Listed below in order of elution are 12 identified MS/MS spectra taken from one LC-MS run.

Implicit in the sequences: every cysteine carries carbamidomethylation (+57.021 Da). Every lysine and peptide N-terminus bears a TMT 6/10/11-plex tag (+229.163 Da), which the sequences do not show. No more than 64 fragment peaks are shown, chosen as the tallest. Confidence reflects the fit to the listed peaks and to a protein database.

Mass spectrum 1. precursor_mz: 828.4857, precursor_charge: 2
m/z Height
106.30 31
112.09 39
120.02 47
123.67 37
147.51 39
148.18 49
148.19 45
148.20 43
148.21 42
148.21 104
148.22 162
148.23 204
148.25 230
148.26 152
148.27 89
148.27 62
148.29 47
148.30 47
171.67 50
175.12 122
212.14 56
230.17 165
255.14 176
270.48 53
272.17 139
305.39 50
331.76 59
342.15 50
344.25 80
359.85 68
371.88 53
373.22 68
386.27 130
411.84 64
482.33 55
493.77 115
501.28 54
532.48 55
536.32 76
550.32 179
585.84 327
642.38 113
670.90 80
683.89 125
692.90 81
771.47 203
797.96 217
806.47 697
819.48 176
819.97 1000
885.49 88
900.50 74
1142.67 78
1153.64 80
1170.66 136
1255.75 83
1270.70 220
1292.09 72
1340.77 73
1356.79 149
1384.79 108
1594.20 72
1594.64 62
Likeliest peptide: RLQEETLAITPR (confident)
Elemental formula: C69[13C]4H127N20[15N]O22 | Precursor mass error: -0.0 ppm | Explained intensity: 54% | Order not shown by the fragments: L2-E4
What each peak is: 112.09: immonium R-NH3, 175.12: y1, 230.17: intact tag, 255.14: y2-NH3, 272.17: y2, 373.22: y3, 386.27: b1, 482.33: b2-NH3, 493.77: b6²⁺, 550.32: b7²⁺, 585.84: b8²⁺, 642.38: b9²⁺, 683.89: b10-H2O²⁺, 692.90: b10²⁺, 771.47: y7, 819.48: precursor-H2O²⁺, 819.97: precursor-NH3²⁺, 885.49: b5, 900.50: y8, 1142.67: a8, 1153.64: b8-NH3, 1170.66: b8, 1270.70: y11, 1356.79: a10, 1384.79: b10

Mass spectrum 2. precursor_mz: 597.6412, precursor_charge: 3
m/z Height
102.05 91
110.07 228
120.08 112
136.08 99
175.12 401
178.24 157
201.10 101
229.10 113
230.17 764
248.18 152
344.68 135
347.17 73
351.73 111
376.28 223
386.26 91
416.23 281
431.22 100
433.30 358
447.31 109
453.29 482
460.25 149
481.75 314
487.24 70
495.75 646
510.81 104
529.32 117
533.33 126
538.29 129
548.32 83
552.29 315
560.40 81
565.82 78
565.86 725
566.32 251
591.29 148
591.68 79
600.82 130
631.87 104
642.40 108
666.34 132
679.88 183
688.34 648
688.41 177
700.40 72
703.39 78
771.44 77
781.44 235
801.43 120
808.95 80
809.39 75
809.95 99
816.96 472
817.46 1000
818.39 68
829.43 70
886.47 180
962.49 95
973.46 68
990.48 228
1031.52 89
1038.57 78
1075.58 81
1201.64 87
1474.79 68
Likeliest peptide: REGMGTELPMIGDR (confident)
Elemental formula: C71[13C]4H128N21[15N]O24S2 | Precursor mass error: -0.0 ppm | Explained intensity: 35% | Order not shown by the fragments: R1-G5, G12-D13
What each peak is: 102.05: immonium E, 175.12: y1, 230.17: intact tag, 344.68: y6²⁺, 347.17: y3, 431.22: b6²⁺, 460.25: y4, 495.75: b7²⁺, 552.29: b8²⁺, 591.29: y5, 600.82: b9²⁺, 666.34: b10²⁺, 688.34: y6, 801.43: y7, 962.49: a7, 973.46: b7-NH3, 990.48: b7, 1031.52: y9

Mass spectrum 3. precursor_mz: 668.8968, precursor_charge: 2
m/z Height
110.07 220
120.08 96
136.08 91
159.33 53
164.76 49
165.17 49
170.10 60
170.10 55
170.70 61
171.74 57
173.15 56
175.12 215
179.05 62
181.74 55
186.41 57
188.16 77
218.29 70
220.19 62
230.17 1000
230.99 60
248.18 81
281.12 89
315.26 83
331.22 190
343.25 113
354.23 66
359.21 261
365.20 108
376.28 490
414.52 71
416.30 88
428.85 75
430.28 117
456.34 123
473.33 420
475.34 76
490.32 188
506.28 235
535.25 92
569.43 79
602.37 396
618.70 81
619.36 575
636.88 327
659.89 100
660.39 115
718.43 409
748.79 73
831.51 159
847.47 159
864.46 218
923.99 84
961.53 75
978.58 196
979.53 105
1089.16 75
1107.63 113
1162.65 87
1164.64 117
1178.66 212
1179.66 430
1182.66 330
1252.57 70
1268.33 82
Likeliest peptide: EFLVENK (confident)
Elemental formula: C56[13C]8H103N11[15N]2O17 | Precursor mass error: -1.0 ppm | Explained intensity: 42% | Order not shown by the fragments: none
What each peak is: 120.08: immonium F, 230.17: intact tag, 331.22: a1, 359.21: b1, 376.28: y1, 490.32: y2, 506.28: b2, 619.36: b3, 659.89: precursor-H2O²⁺, 660.39: precursor-NH3²⁺, 718.43: b4, 831.51: y5, 847.47: b5, 961.53: b6, 978.58: y6

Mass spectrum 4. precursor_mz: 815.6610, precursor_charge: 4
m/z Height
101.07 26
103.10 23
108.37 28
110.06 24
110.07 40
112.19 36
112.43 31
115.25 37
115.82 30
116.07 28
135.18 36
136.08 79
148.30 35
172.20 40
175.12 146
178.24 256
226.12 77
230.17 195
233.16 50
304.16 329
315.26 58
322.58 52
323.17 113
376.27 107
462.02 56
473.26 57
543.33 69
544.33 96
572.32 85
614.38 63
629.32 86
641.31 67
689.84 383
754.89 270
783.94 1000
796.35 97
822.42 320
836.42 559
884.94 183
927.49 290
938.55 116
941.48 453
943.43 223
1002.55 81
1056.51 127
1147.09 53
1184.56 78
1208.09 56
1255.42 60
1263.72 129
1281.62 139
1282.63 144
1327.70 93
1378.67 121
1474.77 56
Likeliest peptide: ENVPENNRPATGYPLPPQIFNESQYR (probable)
Elemental formula: C142[13C]4H220N39[15N]O45 | Precursor mass error: -3.4 ppm | Explained intensity: 49% | Order not shown by the fragments: E1-N2, P4-G12, P17-Q18, N21-Y25
What each peak is: 101.07: immonium Q, 136.08: immonium Y, 175.12: y1, 226.12: int(PQ), 230.17: intact tag, 323.17: int(PPQ), 473.26: b2, 544.33: a3, 572.32: b3, 641.31: y10²⁺, 689.84: y11²⁺, 754.89: b12²⁺, 796.35: y6, 836.42: b13²⁺, 884.94: b14²⁺, 941.48: b15²⁺, 943.43: y7, 1056.51: y8, 1281.62: y10, 1282.63: y10 iso1, 1378.67: y11

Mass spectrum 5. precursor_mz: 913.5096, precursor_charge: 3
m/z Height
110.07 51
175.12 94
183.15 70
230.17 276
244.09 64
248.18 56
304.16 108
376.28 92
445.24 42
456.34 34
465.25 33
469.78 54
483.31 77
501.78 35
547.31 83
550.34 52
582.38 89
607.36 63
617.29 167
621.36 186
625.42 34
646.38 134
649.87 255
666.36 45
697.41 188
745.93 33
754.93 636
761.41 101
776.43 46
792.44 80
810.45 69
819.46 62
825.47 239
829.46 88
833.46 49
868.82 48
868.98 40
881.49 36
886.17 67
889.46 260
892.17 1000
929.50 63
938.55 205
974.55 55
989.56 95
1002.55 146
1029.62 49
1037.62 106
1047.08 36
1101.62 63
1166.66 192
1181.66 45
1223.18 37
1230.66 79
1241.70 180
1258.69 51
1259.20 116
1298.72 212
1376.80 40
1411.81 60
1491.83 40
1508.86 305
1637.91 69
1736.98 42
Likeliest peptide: M[+15.9949]GLVDQLVEPLGPGLKPSEER (confident)
Elemental formula: C115[13C]8H206N28[15N]2O37S | Precursor mass error: -0.7 ppm | Explained intensity: 82% | Order not shown by the fragments: G2-L3, P13-L15, P17-E19
What each peak is: 175.12: y1, 230.17: intact tag, 244.09: int(DQ), 304.16: y2, 483.31: b3-CH4SO, 547.31: b3, 582.38: b4-CH4SO, 617.29: y5, 621.36: y9²⁺, 625.42: int(PGLK), 646.38: b4, 649.87: y10²⁺, 697.41: y11-H2O²⁺, 745.93: y12-H2O²⁺, 754.93: y12²⁺, 761.41: b5, 810.45: y13-H2O²⁺, 819.46: y13²⁺, 825.47: b6-CH4SO, 868.98: y14²⁺, 889.46: b6, 892.17: precursor-CH4SO³⁺, 938.55: b7-CH4SO, 974.55: y6, 989.56: y16²⁺, 1002.55: b7, 1037.62: b8-CH4SO, 1047.08: y17²⁺, 1101.62: b8, 1166.66: b9-CH4SO, 1181.66: y20²⁺, 1230.66: b9, 1241.70: y9, 1298.72: y10, 1376.80: b11-CH4SO, 1411.81: y11, 1491.83: y12-NH3, 1508.86: y12, 1637.91: y13, 1736.98: y14

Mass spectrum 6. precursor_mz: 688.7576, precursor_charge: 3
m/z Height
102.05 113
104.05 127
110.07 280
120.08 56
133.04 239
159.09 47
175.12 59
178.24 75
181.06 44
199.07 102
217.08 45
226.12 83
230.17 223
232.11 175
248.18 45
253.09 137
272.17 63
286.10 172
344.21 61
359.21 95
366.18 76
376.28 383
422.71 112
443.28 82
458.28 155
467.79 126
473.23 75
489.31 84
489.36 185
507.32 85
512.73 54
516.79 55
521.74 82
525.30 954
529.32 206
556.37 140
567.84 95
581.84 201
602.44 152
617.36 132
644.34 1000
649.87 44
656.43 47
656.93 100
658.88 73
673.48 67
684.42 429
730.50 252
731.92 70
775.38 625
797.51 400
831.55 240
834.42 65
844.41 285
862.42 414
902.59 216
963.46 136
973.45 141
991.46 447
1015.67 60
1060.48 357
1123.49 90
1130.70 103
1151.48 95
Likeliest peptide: NVLQLHDLATGALLK (confident)
Elemental formula: C88[13C]8H164N22[15N]2O25 | Precursor mass error: +0.1 ppm | Explained intensity: 45% | Order not shown by the fragments: none
What each peak is: 110.07: immonium H, 230.17: intact tag, 253.09: int(HD), 344.21: b1, 366.18: int(LHD), 376.28: y1, 443.28: b2, 467.79: b6²⁺, 489.36: y2, 516.79: b7-NH3²⁺, 525.30: b7²⁺, 556.37: b3, 581.84: b8²⁺, 602.44: y3, 617.36: b9²⁺, 656.43: a4, 658.88: b10-H2O²⁺, 673.48: y4, 684.42: b4, 730.50: y5, 731.92: b12²⁺, 797.51: b5, 831.55: y6, 902.59: y7, 1015.67: y8, 1130.70: y9

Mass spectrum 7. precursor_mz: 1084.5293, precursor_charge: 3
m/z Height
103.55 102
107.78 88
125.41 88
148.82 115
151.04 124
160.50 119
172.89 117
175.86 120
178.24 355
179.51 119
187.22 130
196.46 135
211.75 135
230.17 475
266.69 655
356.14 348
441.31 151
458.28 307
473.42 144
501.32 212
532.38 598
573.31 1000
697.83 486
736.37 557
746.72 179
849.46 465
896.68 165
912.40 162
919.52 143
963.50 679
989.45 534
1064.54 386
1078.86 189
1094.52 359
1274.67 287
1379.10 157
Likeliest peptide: LDDYLNTPLPEEIDANTCGDEDKR (probable)
Elemental formula: C132[13C]8H221N33[15N]2O51S | Precursor mass error: -1.4 ppm | Explained intensity: 71% | Order not shown by the fragments: L1-D2, P8-L9, P10-D14, A15-D22, K23-R24
What each peak is: 230.17: intact tag, 266.69: y2²⁺, 356.14: int(PEE), 458.28: b2, 532.38: y2, 573.31: b3, 697.83: y10²⁺, 736.37: b4, 849.46: b5, 963.50: b6, 989.45: y15²⁺, 1064.54: b7, 1078.86: precursor-NH3³⁺, 1094.52: y17²⁺, 1274.67: b9

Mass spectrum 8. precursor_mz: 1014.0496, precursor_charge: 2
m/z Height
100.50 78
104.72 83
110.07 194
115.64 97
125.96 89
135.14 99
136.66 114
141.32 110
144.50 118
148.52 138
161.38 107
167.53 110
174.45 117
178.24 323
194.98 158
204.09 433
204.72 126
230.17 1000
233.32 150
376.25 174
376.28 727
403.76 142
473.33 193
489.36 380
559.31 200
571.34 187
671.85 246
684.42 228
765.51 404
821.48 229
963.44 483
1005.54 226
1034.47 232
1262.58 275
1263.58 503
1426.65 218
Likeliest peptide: GGNTMTGDAIDYLIK (probable)
Elemental formula: C83[13C]8H149N19[15N]2O28S | Precursor mass error: +1.8 ppm | Explained intensity: 45% | Order not shown by the fragments: G1-T4, M5-D8, I10-D11, Y12-L13
What each peak is: 230.17: intact tag, 376.28: y1, 489.36: y2, 559.31: b4, 765.51: y4, 963.44: b8, 1005.54: precursor-NH3²⁺, 1034.47: b9, 1262.58: b11

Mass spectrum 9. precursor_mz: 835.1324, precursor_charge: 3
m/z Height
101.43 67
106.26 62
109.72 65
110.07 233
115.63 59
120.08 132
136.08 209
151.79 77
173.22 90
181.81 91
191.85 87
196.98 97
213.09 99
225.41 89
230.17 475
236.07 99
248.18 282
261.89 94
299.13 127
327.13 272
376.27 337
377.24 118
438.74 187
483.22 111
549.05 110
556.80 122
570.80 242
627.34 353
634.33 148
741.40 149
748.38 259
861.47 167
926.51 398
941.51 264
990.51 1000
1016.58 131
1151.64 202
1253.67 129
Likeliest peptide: REVFDTYLVPISISYDK (probable)
Elemental formula: C111[13C]8H185N23[15N]2O33 | Precursor mass error: -0.9 ppm | Explained intensity: 37% | Order not shown by the fragments: R1-D5, T6-Y7, P10-I11, S12-I13, S14-D16
What each peak is: 120.08: immonium F, 136.08: immonium Y, 230.17: intact tag, 376.27: y1, 438.74: b5²⁺, 570.80: b7²⁺, 627.34: b8²⁺, 741.40: y4, 941.51: y6, 1151.64: y8, 1253.67: b8

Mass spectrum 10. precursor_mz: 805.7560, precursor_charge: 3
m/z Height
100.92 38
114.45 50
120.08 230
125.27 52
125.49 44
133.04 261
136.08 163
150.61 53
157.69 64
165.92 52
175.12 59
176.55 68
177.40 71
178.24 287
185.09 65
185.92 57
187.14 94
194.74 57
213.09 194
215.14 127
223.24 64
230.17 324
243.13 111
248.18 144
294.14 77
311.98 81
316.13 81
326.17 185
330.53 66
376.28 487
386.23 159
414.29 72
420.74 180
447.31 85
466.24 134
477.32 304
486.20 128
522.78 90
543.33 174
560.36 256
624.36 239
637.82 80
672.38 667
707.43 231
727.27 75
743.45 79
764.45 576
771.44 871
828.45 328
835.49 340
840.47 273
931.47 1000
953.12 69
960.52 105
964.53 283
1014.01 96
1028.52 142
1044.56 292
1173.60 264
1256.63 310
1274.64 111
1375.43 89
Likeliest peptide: ALEEVCIETIEAGFM[+15.9949]TK (confident)
Elemental formula: C100[13C]8H177N21[15N]2O34S2 | Precursor mass error: -0.7 ppm | Explained intensity: 69% | Order not shown by the fragments: A1-L2, E11-A12, G13-F14
What each peak is: 120.08: immonium F, 133.04: immonium C(cam), 187.14: int(TI-CO), 215.14: int(TI), 230.17: intact tag, 243.13: int(LE), 376.28: y1, 414.29: b2, 477.32: y2, 543.33: b3, 560.36: y3-CH4SO, 624.36: y3, 672.38: b4, 707.43: y4-CH4SO, 743.45: a5, 764.45: y5-CH4SO, 771.44: b5, 828.45: y5, 835.49: y6-CH4SO, 931.47: b6, 964.53: y7-CH4SO, 1028.52: y7, 1044.56: b7, 1173.60: b8, 1256.63: b9-H2O, 1274.64: b9

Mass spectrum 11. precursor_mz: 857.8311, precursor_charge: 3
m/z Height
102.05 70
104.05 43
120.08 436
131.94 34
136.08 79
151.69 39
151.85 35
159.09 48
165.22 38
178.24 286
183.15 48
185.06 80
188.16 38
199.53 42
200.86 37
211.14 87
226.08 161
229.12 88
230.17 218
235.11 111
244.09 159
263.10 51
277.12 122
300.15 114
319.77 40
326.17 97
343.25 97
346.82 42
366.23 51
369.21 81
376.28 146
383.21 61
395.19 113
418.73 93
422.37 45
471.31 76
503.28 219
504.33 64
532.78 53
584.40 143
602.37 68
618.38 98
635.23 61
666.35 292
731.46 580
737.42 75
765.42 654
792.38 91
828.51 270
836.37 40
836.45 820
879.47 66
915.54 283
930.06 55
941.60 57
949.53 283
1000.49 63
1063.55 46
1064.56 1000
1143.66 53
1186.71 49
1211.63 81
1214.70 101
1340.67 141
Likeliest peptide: IQIFPIDSAIDTISPLNQK (confident)
Elemental formula: C112[13C]8H197N25[15N]2O34 | Precursor mass error: -0.4 ppm | Explained intensity: 31% | Order not shown by the fragments: D7-S8, I10-I13, S14-P15
What each peak is: 120.08: immonium F, 230.17: intact tag, 300.15: int(AID), 326.17: int(PID), 343.25: b1, 366.23: y4²⁺, 376.28: y1, 471.31: b2, 504.33: y2, 584.40: b3, 618.38: y3, 731.46: b4, 828.51: b5, 915.54: y6, 941.60: b6, 1143.66: b8, 1214.70: b9

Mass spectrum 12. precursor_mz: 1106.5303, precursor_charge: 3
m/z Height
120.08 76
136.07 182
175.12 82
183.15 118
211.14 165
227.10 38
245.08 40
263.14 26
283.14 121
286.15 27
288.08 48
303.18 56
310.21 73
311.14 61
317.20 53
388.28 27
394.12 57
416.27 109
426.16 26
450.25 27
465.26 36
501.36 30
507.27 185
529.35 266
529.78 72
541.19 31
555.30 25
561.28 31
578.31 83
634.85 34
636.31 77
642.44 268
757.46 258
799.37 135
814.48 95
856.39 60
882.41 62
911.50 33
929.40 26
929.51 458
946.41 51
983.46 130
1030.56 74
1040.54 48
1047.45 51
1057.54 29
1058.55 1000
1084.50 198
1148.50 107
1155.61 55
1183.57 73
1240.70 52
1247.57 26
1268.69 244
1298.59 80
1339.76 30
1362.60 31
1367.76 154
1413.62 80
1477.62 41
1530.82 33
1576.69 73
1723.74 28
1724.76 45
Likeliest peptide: SVLLDGDEPLVYFYDDVTTM[+15.9949]YEGFQR (confident)
Elemental formula: C148[13C]4H222N31[15N]O49S | Precursor mass error: +0.1 ppm | Explained intensity: 93% | Order not shown by the fragments: F13-Y14
What each peak is: 120.08: immonium F, 136.07: immonium Y, 175.12: y1, 183.15: int(PL-CO), 211.14: int(PL), 227.10: int(EP), 245.08: int(DE), 263.14: int(VY), 283.14: int(YF-CO), 286.15: y2-NH3, 288.08: int(DGD), 303.18: y2, 310.21: int(PLV), 311.14: int(YF), 317.20: b1, 388.28: a2, 394.12: int(YDD), 416.27: b2, 426.16: int(FYD), 450.25: y3, 501.36: a3, 507.27: y4, 529.35: b3, 541.19: int(FYDD), 636.31: y5, 642.44: b4, 757.46: b5, 799.37: y6, 814.48: b6, 882.41: y7-CH4SO, 911.50: b7-H2O, 929.51: b7, 946.41: y7, 983.46: y8-CH4SO, 1030.56: a8, 1040.54: b8-H2O, 1047.45: y8, 1058.55: b8, 1084.50: y9-CH4SO, 1148.50: y9, 1155.61: b9, 1183.57: y10-CH4SO, 1240.70: a10, 1247.57: y10, 1268.69: b10, 1298.59: y11-CH4SO, 1339.76: a11, 1362.60: y11, 1367.76: b11, 1413.62: y12-CH4SO, 1477.62: y12, 1530.82: b12, 1576.69: y13-CH4SO

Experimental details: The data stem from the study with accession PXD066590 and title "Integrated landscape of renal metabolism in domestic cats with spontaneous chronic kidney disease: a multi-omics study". The sample derives from Felis catus. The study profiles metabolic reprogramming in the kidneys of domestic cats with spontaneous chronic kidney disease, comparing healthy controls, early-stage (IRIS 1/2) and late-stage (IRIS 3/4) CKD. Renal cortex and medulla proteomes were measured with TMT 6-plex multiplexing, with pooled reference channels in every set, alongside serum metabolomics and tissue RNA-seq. Conditions of this sample: material: kidney cortex. The protease here was trypsin. Instrument: Orbitrap Fusion Lumos.